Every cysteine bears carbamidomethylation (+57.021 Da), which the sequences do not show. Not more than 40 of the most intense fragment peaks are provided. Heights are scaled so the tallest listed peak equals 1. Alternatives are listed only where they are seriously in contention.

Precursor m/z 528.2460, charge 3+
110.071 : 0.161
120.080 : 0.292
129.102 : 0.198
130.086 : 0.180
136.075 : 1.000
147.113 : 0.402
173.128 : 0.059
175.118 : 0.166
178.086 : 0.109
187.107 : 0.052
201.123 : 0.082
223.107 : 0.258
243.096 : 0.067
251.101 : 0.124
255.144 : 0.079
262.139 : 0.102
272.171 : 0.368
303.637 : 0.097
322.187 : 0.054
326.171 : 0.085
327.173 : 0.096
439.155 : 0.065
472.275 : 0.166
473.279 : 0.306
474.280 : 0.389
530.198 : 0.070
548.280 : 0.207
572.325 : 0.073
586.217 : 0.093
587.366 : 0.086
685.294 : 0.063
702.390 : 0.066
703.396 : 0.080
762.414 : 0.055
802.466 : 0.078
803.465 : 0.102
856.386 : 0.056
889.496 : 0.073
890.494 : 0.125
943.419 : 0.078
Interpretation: DYHNYQTLFEPR (0.90)
Mods: none | Formula: C72H99N19O22 | Backbone bonds with an ion: 5 of 11 | Protein: FMR1-interacting protein NUFIP1 (NUFIP1, Q9UHK0) | Neutral mass: 1581.716 Da
Ions assigned:
ion	m/z
y1	175.118
y2	272.171
y4	548.280
y6	762.414
b4	530.198
y2-NH3	255.144
a2	251.101
immonium H	110.071
immonium F	120.080
immonium Y	136.075

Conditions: Species in the dataset: Caenorhabditis elegans and Homo sapiens. Protein digestion was performed with trypsin. Data were collected with HCD fragmentation on Q Exactive HF.